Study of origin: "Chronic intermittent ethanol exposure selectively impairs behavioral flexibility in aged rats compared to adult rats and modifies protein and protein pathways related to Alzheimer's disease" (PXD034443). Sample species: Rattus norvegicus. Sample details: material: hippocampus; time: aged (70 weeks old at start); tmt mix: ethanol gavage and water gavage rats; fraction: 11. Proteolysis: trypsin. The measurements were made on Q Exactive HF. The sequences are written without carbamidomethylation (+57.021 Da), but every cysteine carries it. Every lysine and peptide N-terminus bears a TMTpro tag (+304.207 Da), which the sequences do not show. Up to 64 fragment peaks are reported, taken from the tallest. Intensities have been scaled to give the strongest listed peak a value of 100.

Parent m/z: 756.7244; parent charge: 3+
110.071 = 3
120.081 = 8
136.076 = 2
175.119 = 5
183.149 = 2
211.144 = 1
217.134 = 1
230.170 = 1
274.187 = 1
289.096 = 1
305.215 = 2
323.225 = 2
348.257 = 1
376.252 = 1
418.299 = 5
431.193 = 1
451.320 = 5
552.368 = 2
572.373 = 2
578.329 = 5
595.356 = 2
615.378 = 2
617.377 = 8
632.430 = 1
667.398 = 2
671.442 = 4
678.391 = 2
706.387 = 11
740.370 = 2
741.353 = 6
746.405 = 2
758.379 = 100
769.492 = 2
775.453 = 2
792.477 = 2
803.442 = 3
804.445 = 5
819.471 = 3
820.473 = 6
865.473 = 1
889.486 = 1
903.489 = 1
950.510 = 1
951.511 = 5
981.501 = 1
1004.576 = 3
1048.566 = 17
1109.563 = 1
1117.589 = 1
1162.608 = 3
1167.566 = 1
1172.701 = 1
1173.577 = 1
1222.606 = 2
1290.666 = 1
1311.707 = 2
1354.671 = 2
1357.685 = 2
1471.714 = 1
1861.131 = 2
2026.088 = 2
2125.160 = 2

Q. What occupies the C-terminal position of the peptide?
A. Arginine, symbol R.

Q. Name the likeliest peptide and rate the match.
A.
  LCQLCQNPFGEPVFVR | near certain

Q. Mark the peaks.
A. 120.081 is immonium F, 175.119 is y1, 274.187 is y2, 305.215 is whole tag, 418.299 is b1, 578.329 is b2, 617.377 is y5, 678.391 is a3, 706.387 is b3, 803.442 is y7, 819.471 is b4, 950.510 is y8

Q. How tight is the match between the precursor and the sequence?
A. Error -0.1 ppm vs. calculated m/z 756.7245.

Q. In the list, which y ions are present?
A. y1, y2, y5, y7 and y8.

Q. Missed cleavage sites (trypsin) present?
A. No.